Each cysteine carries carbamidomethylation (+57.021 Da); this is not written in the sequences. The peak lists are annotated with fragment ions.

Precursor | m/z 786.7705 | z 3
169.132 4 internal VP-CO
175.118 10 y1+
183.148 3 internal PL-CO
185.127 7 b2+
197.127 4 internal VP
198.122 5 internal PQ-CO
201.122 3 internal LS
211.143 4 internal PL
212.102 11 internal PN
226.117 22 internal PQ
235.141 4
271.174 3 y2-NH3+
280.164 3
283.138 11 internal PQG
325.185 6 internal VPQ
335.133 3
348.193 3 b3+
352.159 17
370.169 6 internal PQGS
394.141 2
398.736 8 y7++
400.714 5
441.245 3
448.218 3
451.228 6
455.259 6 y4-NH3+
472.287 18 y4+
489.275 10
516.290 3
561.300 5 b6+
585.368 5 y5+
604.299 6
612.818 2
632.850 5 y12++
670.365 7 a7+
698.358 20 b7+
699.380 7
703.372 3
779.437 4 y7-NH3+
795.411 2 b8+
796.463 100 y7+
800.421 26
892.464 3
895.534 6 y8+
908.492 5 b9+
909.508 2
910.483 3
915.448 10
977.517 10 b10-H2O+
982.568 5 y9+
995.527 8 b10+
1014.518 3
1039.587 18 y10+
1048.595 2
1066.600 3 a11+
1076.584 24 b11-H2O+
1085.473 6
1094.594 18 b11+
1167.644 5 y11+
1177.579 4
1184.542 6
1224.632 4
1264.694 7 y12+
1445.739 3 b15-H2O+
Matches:
1. IAYAAAHPLSVPQGSVPNLPSIR [secure]
PTMs: none; Calculated mass: 2357.2856 Da; Explained intensity: 73%; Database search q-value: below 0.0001; Source protein: Methyltransferase type 11 domain-containing protein (PTTT1_LOCUS30954, A0A8J9S821); Position in protein: 67-89; Organism: Phaeodactylum tricornutum

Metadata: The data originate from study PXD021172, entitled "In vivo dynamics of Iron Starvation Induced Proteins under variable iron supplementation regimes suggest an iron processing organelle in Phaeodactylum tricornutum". Source organism: Phaeodactylum tricornutum. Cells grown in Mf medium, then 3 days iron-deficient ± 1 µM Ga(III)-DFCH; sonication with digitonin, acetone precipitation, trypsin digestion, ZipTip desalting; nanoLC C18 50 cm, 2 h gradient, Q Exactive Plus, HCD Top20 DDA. Experimental condition: material: cells. Protein cleavage by trypsin. For these measurements the instrument was Q Exactive Plus.